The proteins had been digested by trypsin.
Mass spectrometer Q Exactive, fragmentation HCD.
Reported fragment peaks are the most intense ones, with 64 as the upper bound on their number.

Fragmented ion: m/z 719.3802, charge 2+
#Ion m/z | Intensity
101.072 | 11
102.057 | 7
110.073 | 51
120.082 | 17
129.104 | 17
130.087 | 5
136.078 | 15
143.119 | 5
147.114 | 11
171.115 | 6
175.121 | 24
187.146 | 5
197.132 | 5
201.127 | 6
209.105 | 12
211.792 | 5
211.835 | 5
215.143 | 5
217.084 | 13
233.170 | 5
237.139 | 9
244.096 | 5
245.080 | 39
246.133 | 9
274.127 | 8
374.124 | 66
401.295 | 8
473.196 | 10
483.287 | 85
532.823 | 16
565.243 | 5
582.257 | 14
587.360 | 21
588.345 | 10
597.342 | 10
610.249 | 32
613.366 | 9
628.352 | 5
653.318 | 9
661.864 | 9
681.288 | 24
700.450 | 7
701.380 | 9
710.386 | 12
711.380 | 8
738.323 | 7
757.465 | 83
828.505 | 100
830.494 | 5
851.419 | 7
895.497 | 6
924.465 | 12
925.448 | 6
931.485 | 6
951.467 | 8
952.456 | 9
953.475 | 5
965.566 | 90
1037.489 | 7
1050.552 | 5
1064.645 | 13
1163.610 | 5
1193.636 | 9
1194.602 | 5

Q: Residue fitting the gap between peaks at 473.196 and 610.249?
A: Gap 137.053: histidine (H), residue mass 137.059.

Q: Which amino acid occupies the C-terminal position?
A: That is arginine (R).

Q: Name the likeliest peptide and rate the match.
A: {"DEEVHAGLGELLR": 0.99}

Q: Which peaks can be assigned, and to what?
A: imm. E at 102.057, imm. H at 110.073, GL-CO internal at 143.119, GL internal at 171.115, y1 at 175.121, HA internal at 209.105, a2 at 217.084, VH internal at 237.139, b2 at 245.080, b3 at 374.124, y3 at 401.295, b4 at 473.196, y9++ at 483.287, y10++ at 532.823, a5 at 582.257, y5 at 587.360, y11-H2O++ at 588.345, y11++ at 597.342, b5 at 610.249, y12++ at 661.864, b6 at 681.288, y6 at 700.450, b7 at 738.323, y7 at 757.465, y8 at 828.505, y9 at 965.566, y10 at 1064.645

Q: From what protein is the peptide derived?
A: Serpin H1 (SERPINH1, P50454), residues 104 to 116.